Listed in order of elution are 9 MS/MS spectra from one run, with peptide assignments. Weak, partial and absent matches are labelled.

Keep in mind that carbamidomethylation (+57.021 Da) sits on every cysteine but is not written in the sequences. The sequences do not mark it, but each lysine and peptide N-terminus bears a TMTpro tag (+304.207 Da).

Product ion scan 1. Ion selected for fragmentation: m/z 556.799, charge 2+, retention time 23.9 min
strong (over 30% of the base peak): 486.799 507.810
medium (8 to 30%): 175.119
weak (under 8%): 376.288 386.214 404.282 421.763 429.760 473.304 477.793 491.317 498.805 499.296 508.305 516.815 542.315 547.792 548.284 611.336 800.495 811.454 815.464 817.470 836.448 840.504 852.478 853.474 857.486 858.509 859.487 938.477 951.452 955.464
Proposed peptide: VS(+79.97)PGGRR 0.95
Explained peaks: y1 = 175.119 | y5 = 542.315 | b1 = 404.282 | b6 = 938.477 | y6-H3PO4 = 611.336 | b2-H3PO4 = 473.304 | b6-H3PO4 = 840.504 | a1 = 376.288 | precursor-H3PO4++ = 507.810 | precursor-H2O++ = 547.792 | precursor-NH3++ = 548.284

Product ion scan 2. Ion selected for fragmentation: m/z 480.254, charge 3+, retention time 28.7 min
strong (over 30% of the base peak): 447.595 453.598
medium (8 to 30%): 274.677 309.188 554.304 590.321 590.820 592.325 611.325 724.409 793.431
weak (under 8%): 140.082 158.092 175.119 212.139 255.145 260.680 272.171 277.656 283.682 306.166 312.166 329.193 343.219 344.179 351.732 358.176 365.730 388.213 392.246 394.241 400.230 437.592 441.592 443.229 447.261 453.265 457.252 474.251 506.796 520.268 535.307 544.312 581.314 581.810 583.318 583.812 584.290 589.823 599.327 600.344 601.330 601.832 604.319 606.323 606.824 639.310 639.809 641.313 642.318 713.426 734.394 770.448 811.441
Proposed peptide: SRS(+79.97)LGPGAGPR 0.98
Explained peaks: y1 = 175.119 | y2 = 272.171 | y3 = 329.193 | y4 = 400.230 | y5 = 457.252 | y6 = 554.304 | y6++ = 277.656 | y7 = 611.325 | y7++ = 306.166 | y8 = 724.409 | b1 = 392.246 | b2++ = 274.677 | b3++ = 358.176 | b5++ = 443.229 | b7++ = 520.268 | b9++ = 584.290 | y1-NH3 = 158.092 | y2-NH3 = 255.145 | y3-NH3 = 312.166 | y9-H3PO4 = 793.431 | b3-H3PO4++ = 309.188 | b4-H3PO4++ = 365.730 | b5-H3PO4++ = 394.241 | b8-H3PO4++ = 506.796 | b9-H3PO4++ = 535.307 | precursor-H3PO4+++ = 447.595 | precursor-H2O+++ = 474.251

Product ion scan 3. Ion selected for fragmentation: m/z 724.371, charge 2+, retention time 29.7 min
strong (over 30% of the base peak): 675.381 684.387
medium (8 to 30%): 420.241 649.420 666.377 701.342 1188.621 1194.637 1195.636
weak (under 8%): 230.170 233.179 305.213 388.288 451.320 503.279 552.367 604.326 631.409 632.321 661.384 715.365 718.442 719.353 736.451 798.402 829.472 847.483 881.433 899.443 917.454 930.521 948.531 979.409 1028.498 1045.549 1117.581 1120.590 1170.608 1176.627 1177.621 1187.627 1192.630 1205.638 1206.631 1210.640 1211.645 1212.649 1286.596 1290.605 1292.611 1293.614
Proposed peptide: DPDS(+79.97)PTK 0.70
Explained peaks: y1 = 451.320 | y2 = 552.367 | y3 = 649.420 | y6 = 1028.498 | b1 = 420.241 | b3 = 632.321 | y3-H2O = 631.409 | y4-H3PO4 = 718.442 | y6-H3PO4 = 930.521 | b4-H3PO4 = 701.342 | b5-H3PO4 = 798.402 | b6-H3PO4 = 899.443 | b6-H2O = 979.409 | a3 = 604.326 | precursor-H3PO4++ = 675.381 | precursor-H2O++ = 715.365 | cleaved tag = 305.213

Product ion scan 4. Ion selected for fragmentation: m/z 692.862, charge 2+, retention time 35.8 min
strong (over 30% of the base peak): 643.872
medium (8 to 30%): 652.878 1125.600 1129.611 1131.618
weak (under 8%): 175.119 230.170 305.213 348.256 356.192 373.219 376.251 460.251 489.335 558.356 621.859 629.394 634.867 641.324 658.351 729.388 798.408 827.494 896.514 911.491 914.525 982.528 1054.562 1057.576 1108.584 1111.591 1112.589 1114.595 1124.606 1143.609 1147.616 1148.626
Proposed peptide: AIS(+79.97)APTSPTR 0.99
Explained peaks: y1 = 175.119 | y3 = 373.219 | y4 = 460.251 | y6 = 658.351 | y7 = 729.388 | b1 = 376.251 | b2 = 489.335 | y3-NH3 = 356.192 | y6-NH3 = 641.324 | y8-H3PO4 = 798.408 | y9-H3PO4 = 911.491 | b3-H3PO4 = 558.356 | b4-H3PO4 = 629.394 | b6-H3PO4 = 827.494 | b7-H3PO4 = 914.525 | a1 = 348.256 | precursor-H3PO4++ = 643.872 | cleaved tag = 305.213

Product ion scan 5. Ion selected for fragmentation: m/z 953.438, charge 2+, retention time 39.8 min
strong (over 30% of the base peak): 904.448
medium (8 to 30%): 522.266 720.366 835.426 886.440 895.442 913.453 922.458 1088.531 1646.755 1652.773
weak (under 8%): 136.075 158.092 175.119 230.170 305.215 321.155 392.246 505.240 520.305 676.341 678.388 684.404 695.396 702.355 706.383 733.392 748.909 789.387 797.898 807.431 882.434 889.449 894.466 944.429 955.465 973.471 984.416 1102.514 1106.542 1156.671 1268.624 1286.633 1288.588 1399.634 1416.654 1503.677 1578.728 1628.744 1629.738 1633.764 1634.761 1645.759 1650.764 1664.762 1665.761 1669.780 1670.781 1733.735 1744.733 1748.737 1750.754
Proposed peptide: SQWESPS(+79.97)PTPSYR 0.90 / SQWESPSPT(+79.97)PSYR 0.05
Explained peaks, taking the likeliest candidate: y1 = 175.119 | y4 = 522.266 | y6 = 720.366 | y8 = 984.416 | b1 = 392.246 | b2 = 520.305 | b3 = 706.383 | b4 = 835.426 | b5 = 922.458 | y1-NH3 = 158.092 | y2-NH3 = 321.155 | y4-NH3 = 505.240 | y6-H2O = 702.355 | y7-H3PO4 = 789.387 | y8-H3PO4 = 886.440 | y9-H3PO4 = 973.471 | y10-H3PO4 = 1102.514 | y11-H3PO4 = 1288.588 | y12-H3PO4 = 1416.654 | b7-H3PO4 = 1088.531 | b9-H3PO4 = 1286.633 | a3 = 678.388 | a4 = 807.431 | a5 = 894.466 | precursor-H3PO4++ = 904.448 | precursor-H2O++ = 944.429 | immonium Y = 136.075 | cleaved tag = 305.215

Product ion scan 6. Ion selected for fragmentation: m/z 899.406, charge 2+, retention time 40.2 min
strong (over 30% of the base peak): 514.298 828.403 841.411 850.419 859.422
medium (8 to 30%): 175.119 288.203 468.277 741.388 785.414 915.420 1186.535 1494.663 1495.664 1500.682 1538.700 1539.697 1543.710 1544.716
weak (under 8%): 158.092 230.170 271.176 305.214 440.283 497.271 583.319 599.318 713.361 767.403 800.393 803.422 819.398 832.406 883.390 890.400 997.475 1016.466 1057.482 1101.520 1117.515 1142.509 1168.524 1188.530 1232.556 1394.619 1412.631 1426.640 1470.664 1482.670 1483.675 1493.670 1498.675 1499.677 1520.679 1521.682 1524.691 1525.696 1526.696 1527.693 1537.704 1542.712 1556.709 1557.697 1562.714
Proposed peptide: YMNSDTTS(+79.97)PELR 0.99
Explained peaks: y1 = 175.119 | y2 = 288.203 | y4 = 514.298 | y7 = 883.390 | b1 = 468.277 | b2 = 599.318 | b3 = 713.361 | b4 = 800.393 | b5 = 915.420 | b6 = 1016.466 | b7 = 1117.515 | y1-NH3 = 158.092 | y2-NH3 = 271.176 | y4-NH3 = 497.271 | y5-H3PO4 = 583.319 | y7-H3PO4 = 785.414 | y10-H3PO4 = 1101.520 | y11-H3PO4 = 1232.556 | b8-H3PO4 = 1186.535 | b10-H3PO4 = 1412.631 | a1 = 440.283 | precursor-H3PO4++ = 850.419 | precursor-H2O++ = 890.400 | cleaved tag = 305.214

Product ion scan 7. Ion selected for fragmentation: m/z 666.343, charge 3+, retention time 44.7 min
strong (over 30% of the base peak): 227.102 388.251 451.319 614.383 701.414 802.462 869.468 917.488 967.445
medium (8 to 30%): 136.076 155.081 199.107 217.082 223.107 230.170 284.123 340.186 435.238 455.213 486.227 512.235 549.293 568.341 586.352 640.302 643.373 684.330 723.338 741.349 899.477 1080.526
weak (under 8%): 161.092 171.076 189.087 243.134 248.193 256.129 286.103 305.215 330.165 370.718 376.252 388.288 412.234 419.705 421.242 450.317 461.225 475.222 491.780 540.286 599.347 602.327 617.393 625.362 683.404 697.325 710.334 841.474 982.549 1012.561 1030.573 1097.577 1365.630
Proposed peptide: T(+79.97)PTGPELDTSYK 0.99
Explained peaks: y1 = 451.319 | y2 = 614.383 | y3 = 701.414 | y4 = 802.462 | y5 = 917.488 | y6 = 1030.573 | b1 = 486.227 | b3 = 684.330 | b4 = 741.349 | b6 = 967.445 | b7 = 1080.526 | y3-H2O = 683.404 | y5-H2O = 899.477 | y6-H2O = 1012.561 | b3-H3PO4 = 586.352 | b4-H3PO4 = 643.373 | b4-H2O = 723.338 | b6-H3PO4 = 869.468 | b7-H3PO4 = 982.549 | b8-H3PO4 = 1097.577 | b10-H2O = 1365.630 | GP internal = 155.081 | TS-CO internal = 161.092 | TS-H2O internal = 171.076 | TS internal = 189.087 | PT internal = 199.107 | DT internal = 217.082 | PE internal = 227.102 | EL internal = 243.134 | PTG internal = 256.129 | GPE internal = 284.123 | LDT internal = 330.165 | PEL internal = 340.186 | PELD internal = 455.213 | immonium Y = 136.076 | cleaved tag = 305.215

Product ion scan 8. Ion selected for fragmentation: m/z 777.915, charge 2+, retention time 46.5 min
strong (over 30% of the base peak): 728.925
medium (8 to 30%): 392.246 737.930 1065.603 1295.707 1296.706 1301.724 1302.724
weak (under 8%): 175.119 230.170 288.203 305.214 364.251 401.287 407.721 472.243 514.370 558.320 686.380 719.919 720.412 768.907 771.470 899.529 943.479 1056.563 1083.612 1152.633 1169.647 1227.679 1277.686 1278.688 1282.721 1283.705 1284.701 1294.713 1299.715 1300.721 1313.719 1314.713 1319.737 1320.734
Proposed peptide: SPS(+79.97)QQEILLR 0.75 / S(+79.97)PSQQEILLR 0.25
Explained peaks, taking the likeliest candidate: y1 = 175.119 | y2 = 288.203 | y3 = 401.287 | y4 = 514.370 | y6 = 771.470 | y7 = 899.529 | b1 = 392.246 | y9-H3PO4 = 1065.603 | b3-H3PO4 = 558.320 | b4-H3PO4 = 686.380 | b6-H3PO4 = 943.479 | b7-H3PO4 = 1056.563 | b8-H3PO4 = 1169.647 | b9-H3PO4 = 1282.721 | a1 = 364.251 | precursor-H3PO4++ = 728.925 | precursor-H2O++ = 768.907 | cleaved tag = 305.214

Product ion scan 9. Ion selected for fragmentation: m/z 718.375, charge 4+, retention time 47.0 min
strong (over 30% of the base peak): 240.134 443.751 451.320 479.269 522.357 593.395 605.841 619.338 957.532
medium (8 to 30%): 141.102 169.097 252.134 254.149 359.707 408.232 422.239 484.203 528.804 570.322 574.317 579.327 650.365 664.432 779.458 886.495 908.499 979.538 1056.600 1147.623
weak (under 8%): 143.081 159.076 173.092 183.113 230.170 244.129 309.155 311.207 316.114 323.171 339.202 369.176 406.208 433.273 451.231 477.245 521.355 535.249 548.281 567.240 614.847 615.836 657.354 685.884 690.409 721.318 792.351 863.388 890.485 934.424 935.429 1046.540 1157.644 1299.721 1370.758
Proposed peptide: QADVPAAVTAAAATT(+79.97)PAAEDAAAK 0.95
Explained peaks: y1 = 451.320 | y2 = 522.357 | y3 = 593.395 | y4 = 664.432 | y5 = 779.458 | y6 = 908.499 | y7 = 979.538 | y9 = 1147.623 | y9++ = 574.317 | b1 = 433.273 | b3 = 619.338 | b6 = 886.495 | b7 = 957.532 | b8 = 1056.600 | b9 = 1157.644 | b11 = 1299.721 | b12 = 1370.758 | y6-H2O = 890.485 | y10-H3PO4++ = 615.836 | PA-CO internal = 141.102 | AA internal = 143.081 | PA internal = 169.097 | TA internal = 173.092 | PAA internal = 240.134 | TAA internal = 244.129 | AED internal = 316.114 | VPAA internal = 339.202 | PAAE internal = 369.176 | PAAED internal = 484.203

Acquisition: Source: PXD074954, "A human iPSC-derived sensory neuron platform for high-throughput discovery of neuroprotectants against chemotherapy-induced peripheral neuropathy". The sample derives from Homo sapiens. Experimental condition: run type: fraction series; extract: Fe-NTA phosphopeptide enrichment; fraction: 23. The proteins had been digested by trypsin. Precursors were fragmented using HCD; instrument: Orbitrap Ascend.